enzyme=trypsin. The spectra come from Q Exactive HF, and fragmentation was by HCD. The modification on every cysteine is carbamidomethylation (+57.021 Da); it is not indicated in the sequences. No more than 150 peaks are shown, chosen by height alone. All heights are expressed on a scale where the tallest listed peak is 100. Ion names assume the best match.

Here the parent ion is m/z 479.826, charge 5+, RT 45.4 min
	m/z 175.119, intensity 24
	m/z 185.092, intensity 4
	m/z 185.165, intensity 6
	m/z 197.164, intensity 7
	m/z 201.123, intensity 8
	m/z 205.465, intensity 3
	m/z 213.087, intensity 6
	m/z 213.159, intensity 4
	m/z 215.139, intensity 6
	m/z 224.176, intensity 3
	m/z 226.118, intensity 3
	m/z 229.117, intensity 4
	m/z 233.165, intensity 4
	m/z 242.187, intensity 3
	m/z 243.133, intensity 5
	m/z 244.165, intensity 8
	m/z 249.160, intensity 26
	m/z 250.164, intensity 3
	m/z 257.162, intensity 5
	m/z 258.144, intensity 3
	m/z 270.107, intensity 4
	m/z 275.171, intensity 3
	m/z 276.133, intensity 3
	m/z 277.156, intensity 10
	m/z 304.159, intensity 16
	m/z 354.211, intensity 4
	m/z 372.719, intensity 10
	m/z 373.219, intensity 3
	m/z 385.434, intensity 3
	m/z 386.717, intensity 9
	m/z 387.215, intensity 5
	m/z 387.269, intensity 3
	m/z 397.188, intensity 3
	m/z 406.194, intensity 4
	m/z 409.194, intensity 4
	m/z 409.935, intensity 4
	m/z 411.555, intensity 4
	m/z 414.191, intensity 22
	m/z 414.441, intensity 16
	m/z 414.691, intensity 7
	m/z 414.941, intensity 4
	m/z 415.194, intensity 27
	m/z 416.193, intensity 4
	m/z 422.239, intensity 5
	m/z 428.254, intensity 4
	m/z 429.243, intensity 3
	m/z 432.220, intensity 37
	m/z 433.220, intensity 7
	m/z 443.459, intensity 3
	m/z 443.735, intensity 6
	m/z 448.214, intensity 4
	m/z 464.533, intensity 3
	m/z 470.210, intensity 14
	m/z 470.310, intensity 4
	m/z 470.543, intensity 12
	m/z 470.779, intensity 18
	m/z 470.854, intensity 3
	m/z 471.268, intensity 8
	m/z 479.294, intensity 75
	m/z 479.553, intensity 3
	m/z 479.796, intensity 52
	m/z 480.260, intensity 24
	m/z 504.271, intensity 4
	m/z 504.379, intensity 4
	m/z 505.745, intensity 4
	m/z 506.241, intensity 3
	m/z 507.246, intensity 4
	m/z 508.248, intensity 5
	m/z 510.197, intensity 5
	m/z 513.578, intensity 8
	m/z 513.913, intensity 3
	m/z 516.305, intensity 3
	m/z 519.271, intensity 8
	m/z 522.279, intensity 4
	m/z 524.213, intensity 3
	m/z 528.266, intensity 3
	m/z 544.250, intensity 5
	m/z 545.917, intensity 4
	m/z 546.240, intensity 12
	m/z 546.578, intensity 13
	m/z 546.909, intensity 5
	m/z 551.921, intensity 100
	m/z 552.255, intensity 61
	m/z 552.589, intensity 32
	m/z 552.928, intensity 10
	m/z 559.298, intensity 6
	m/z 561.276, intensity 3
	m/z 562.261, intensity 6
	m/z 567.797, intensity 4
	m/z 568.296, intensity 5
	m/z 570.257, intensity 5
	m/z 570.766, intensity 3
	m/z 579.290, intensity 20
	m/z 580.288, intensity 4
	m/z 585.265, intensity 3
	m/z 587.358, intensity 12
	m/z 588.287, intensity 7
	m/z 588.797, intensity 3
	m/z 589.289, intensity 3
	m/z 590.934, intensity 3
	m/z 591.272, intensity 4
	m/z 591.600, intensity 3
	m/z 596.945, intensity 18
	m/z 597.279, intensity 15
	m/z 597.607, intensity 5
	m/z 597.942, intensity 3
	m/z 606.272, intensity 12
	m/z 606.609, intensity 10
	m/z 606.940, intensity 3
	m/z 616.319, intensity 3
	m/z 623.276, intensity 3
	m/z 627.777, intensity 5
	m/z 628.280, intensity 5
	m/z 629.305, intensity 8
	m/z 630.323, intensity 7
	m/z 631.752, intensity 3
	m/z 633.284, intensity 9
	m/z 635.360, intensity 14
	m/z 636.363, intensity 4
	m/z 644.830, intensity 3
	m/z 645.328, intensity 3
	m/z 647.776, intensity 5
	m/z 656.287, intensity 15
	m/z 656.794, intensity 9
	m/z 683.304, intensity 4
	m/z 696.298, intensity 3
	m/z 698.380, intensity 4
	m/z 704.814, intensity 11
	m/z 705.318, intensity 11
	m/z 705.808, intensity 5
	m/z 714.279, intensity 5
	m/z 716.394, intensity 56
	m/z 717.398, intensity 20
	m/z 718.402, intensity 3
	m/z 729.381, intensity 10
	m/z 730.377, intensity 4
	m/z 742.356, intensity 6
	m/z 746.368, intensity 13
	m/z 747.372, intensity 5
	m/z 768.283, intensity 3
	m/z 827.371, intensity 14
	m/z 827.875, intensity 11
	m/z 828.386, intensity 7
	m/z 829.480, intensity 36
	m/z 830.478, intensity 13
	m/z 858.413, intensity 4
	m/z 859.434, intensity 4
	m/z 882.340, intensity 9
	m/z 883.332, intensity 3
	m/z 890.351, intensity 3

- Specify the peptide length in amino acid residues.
  Length: 18 residues.

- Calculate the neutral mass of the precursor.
  With 1.00728 as the proton mass, (m/z − 1.00728) × 5 = 2394.094 Da.

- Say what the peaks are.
  175.12 y1+ | 304.16 y2+ | 432.22 y3+ | 579.29 y4+ | 742.36 y5+ | 633.28 y9++ | 409.19 b3+ | 522.28 b4+ | 635.36 b5+ | 386.72 b6++ | 258.14 b6+++ | 443.74 b7++ | 508.25 b8++ | 513.58 b12+++ | 827.37 b13++ | 551.92 b13+++ | 606.27 b14+++ | 415.19 y3-NH3+ | 561.28 y4-H2O+ | 562.26 y4-NH3+ | 546.24 y8-H2O++ | 504.27 b4-H2O+ | 387.22 b6++ isotope | 416.19 y3-NH3+ isotope | 433.22 y3+ isotope | 513.91 b12+++ isotope | 552.26 b13+++ isotope | 552.59 b13+++ 2nd isotope | 552.93 b13+++ 3rd isotope | 580.29 y4+ isotope | 606.61 b14+++ isotope | 606.94 b14+++ 2nd isotope | 636.36 b5+ isotope | 827.88 b13++ isotope

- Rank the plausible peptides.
  HRDLLHNEDRHDDYFQER - 0.99

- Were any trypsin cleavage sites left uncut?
  Cleavage was missed after R2 and R10, for a total of 2.